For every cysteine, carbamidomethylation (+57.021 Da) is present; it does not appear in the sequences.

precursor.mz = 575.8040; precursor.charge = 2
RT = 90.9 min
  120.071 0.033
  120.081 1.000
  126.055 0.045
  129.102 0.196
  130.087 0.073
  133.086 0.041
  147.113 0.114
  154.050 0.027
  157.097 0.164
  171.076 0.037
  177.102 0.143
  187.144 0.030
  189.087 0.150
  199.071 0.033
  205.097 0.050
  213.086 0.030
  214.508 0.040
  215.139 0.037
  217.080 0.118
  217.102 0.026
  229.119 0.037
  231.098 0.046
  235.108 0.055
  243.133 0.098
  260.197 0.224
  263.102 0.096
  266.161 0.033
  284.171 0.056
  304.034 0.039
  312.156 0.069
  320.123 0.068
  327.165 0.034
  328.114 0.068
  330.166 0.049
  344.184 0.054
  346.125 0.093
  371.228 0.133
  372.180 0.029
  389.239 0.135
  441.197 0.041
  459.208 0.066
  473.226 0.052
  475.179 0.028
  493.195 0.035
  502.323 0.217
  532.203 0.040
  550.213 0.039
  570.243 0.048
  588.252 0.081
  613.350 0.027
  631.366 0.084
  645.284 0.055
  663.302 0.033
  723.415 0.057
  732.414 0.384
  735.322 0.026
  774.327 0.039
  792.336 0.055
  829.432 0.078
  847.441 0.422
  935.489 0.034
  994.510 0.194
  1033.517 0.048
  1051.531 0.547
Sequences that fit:
  VGFDTELELK: 99%
Modifications: none | Calculated mass: 1149.5918 Da | Mass error: +1.5 ppm | Matched intensity: 82% | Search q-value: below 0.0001 | Observed mass: 1149.593 Da | Residues the ladder does not order: none
Annotated peaks:
  120.071 0.033 (unknown)
  120.081 1.000 (F immonium)
  126.055 0.045 (unknown)
  129.102 0.196 (a2)
  130.087 0.073 (y1-NH3)
  133.086 0.041 (unknown)
  147.113 0.114 (y1)
  154.050 0.027 (unknown)
  157.097 0.164 (b2)
  171.076 0.037 (unknown)
  177.102 0.143 (internal-GF-CO)
  187.144 0.030 (unknown)
  189.087 0.150 (internal-DT-CO)
  199.071 0.033 (internal-DT-H2O)
  205.097 0.050 (internal-GF)
  213.086 0.030 (internal-TE-H2O)
  214.508 0.040 (unknown)
  215.139 0.037 (internal-EL-CO)
  217.080 0.118 (internal-DT)
  217.102 0.026 (unknown)
  229.119 0.037 (unknown)
  231.098 0.046 (internal-TE)
  235.108 0.055 (internal-FD-CO)
  243.133 0.098 (internal-EL)
  260.197 0.224 (y2)
  263.102 0.096 (internal-FD)
  266.161 0.033 (unknown)
  284.171 0.056 (unknown)
  304.034 0.039 (unknown)
  312.156 0.069 (unknown)
  320.123 0.068 (internal-GFD)
  327.165 0.034 (unknown)
  328.114 0.068 (internal-DTE-H2O)
  330.166 0.049 (unknown)
  344.184 0.054 (internal-TEL)
  346.125 0.093 (internal-DTE)
  371.228 0.133 (y3-H2O)
  372.180 0.029 (internal-ELE)
  389.239 0.135 (y3)
  441.197 0.041 (unknown)
  459.208 0.066 (internal-DTEL)
  473.226 0.052 (internal-TELE)
  475.179 0.028 (unknown)
  493.195 0.035 (internal-FDTE)
  502.323 0.217 (y4)
  532.203 0.040 (unknown)
  550.213 0.039 (unknown)
  570.243 0.048 (unknown)
  588.252 0.081 (unknown)
  613.350 0.027 (y5-H2O)
  631.366 0.084 (y5)
  645.284 0.055 (unknown)
  663.302 0.033 (unknown)
  723.415 0.057 (unknown)
  732.414 0.384 (y6)
  735.322 0.026 (unknown)
  774.327 0.039 (unknown)
  792.336 0.055 (unknown)
  829.432 0.078 (y7-H2O)
  847.441 0.422 (y7)
  935.489 0.034 (unknown)
  994.510 0.194 (y8)
  1033.517 0.048 (y9-H2O)
  1051.531 0.547 (y9)

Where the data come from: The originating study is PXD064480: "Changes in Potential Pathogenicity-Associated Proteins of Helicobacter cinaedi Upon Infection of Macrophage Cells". Taxon: Helicobacter cinaedi CCUG 18818 = ATCC BAA-847. Sample conditions: strain: ATCC BAA-847. Proteolysis was carried out with trypsin. Analysis was carried out on Q Exactive HF.